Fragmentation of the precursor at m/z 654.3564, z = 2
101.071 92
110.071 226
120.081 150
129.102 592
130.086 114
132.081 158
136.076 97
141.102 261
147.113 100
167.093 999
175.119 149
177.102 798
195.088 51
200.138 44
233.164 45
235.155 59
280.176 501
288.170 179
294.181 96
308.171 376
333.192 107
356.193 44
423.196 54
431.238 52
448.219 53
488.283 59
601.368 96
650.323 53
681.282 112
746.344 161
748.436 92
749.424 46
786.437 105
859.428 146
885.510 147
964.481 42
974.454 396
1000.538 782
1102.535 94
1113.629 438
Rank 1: H[Carbamidomethyl]IDVQVVSPTR
How sure: 0.80
Other possibilities: [Carbamidomethyl]-HIDVQVVSPTR, probability 0.10
Too few site-determining ions to place the modification firmly.
Observed mass: 1306.698 Da
Fragment assignments for the leading candidate: 175.119: y(1), 786.437: y(7), 885.510: y(8), 1000.538: y(9), 1113.629: y(10), 308.171: b(2), 423.196: b(3), 650.323: b(5), 356.193: y(3)-NH3, 167.093: a(1), 280.176: a(2), 101.071: imm Q, 110.071: imm H

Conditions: Proteins were digested with trypsin. Which instrument and fragmentation? Q Exactive and HCD.